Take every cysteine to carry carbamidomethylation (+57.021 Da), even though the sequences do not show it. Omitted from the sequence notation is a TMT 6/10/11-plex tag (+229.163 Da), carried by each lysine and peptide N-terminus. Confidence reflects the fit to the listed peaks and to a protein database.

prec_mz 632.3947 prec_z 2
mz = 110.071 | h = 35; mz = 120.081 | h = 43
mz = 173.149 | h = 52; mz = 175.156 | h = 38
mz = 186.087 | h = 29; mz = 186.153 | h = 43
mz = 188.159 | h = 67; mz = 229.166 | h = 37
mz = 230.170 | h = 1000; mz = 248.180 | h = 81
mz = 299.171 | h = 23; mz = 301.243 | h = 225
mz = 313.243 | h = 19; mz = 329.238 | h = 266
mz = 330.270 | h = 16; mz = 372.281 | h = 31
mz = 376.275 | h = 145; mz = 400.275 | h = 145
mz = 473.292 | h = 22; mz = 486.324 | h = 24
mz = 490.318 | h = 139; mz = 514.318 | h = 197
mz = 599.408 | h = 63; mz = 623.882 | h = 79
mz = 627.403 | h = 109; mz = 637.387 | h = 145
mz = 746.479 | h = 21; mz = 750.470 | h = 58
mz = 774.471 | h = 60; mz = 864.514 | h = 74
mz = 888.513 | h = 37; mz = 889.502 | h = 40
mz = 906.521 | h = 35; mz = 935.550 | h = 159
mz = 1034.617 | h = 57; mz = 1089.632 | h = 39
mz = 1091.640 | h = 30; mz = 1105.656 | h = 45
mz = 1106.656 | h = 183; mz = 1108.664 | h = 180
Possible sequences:
- VANLFNK [confident]
Theoretical neutral mass: 1262.7753 Da
Mass error: -0.3 ppm
Bonds covered: 6 of 6
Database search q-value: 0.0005
Measured neutral mass: 1262.775 Da
Order taken from the database: none
Fragment matches: 120.081: imm. F, 186.087: internal AN, 230.170: cleaved tag, 299.171: internal ANL, 301.243: a1, 329.238: b1, 372.281: a2, 376.275: y1, 400.275: b2, 473.292: y2-NH3, 486.324: a3, 490.318: y2, 514.318: b3, 599.408: a4, 623.882: precursor-NH3(2+), 627.403: b4, 637.387: y3, 746.479: a5, 750.470: y4, 774.471: b5, 864.514: y5, 888.513: b6, 935.550: y6

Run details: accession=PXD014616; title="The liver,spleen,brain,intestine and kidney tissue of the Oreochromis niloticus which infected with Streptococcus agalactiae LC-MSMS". The sample material stems from Oreochromis niloticus niloticus. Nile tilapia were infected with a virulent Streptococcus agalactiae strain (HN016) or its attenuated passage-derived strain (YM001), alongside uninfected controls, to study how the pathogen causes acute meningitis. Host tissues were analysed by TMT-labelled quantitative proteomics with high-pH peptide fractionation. Sample details: fraction: 10. Digestion protease: trypsin. Fragmentation by HCD; spectra measured on Q Exactive.